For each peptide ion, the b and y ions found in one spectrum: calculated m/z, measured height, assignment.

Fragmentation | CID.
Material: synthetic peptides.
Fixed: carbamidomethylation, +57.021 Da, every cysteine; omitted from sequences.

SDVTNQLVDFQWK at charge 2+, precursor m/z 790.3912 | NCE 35
302.135:40 "b3"
333.192:160 "y2"
403.182:60 "b4"
461.251:170 "y3"
517.225:30 "b5"
532.282:20 "y8++"
608.319:300 "y4"
639.828:110 "y10++"
645.284:150 "b6"
689.362:160 "y11++"
723.346:999 "y5"
758.368:370 "b7"
822.414:569 "y6"
857.436:350 "b8"
935.499:370 "y7"
972.463:170 "b9"
1063.557:220 "y8"
1119.532:150 "b10"
1177.600:160 "y9"
1247.590:150 "b11"
1278.648:120 "y10"
1377.716:30 "y11"
1433.670:100 "b12"

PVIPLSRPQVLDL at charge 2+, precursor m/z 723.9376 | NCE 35
247.129:10 "y2"
310.213:190 "b3"
360.213:20 "y3"
407.265:10 "b4"
494.801:20 "b9++"
520.349:20 "b5"
544.335:90 "b10++"
569.335:110 "y10++"
587.340:50 "y5"
600.877:210 "b11++"
607.381:30 "b6"
625.877:280 "y11++"
658.390:270 "b12++"
684.393:70 "y6"
763.482:70 "b7"
840.494:30 "y7"
927.526:50 "y8"
988.594:20 "b9"
1040.610:20 "y9"
1087.662:50 "b10"
1137.663:999 "y10"
1200.746:20 "b11"
1250.747:80 "y11"

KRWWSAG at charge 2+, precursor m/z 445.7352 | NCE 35
147.076:160 "y2"
234.108:130 "y3"
285.203:190 "b2"
329.185:170 "b4++"
372.701:370 "b5++"
381.688:80 "y6++"
408.219:999 "b6++"
420.188:100 "y4"
471.283:150 "b3"
606.267:90 "y5"
657.362:450 "b4"
744.394:200 "b5"
762.368:220 "y6"

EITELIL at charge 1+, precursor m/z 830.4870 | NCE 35
344.182:60 "b3"
473.224:60 "b4"
586.308:450 "b5"
588.360:20 "y5"
699.392:999 "b6"

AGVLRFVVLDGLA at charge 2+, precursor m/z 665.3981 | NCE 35
260.160:70 "y3"
341.218:20 "b4"
372.232:10 "b7++"
375.187:90 "y4"
478.308:20 "b9++"
488.271:330 "y5"
495.293:20 "y9++"
497.319:80 "b5"
535.821:110 "b10++"
551.835:50 "y10++"
564.332:599 "b11++"
587.340:320 "y6"
601.369:110 "y11++"
620.874:999 "b12++"
629.880:170 "y12++"
644.388:230 "b6"
686.408:30 "y7"
743.456:370 "b7"
833.477:40 "y8"
842.525:519 "b8"
955.609:410 "b9"
989.578:40 "y9"
1070.636:200 "b10"
1102.662:10 "y10"
1127.657:250 "b11"
1201.730:70 "y11"